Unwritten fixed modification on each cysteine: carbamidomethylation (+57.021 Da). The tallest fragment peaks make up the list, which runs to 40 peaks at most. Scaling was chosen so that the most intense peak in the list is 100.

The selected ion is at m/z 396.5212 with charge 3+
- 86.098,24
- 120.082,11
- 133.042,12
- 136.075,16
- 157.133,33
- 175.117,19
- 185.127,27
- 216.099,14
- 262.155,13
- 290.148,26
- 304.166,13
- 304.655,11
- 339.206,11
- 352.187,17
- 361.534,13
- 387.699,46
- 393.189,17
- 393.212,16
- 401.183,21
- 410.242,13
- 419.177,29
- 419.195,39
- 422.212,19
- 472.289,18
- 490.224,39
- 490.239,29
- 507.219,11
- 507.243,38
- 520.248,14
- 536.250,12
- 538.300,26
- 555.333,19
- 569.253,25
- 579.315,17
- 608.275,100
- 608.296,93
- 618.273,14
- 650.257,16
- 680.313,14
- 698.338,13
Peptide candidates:
* APLQQCAEDR, probability 99%
Elemental formula: C47H78N16O18S
Calculated mass: 1186.5401 Da
Matched intensity: 30%
Bond coverage: 6 of 9
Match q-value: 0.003
Protein: Condensin complex subunit 2 (NCAPH, Q15003)
Residues: 304-313
Taxon: Homo sapiens
Order not shown by the fragments: A1-Q4
Labelled peaks: 86.098 = Imm-L/I | 133.042 = Imm-C(cam) | 175.117 = y1 | 290.148 = y2 | 339.206 = internal PLQ | 393.212 = b4-NH3 | 401.183 = y3-H2O | 410.242 = b4 | 419.195 = y3 | 490.224 = y4 | 538.300 = b5 | 650.257 = y5 | 680.313 = b6-H2O | 698.338 = b6

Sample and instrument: Taxonomy: Homo sapiens. Experimental condition: material: induced pluripotent stem cells; strain: 32R1-P32. Peptides were generated by digestion with trypsin. The mass spectrometer was TripleTOF 5600.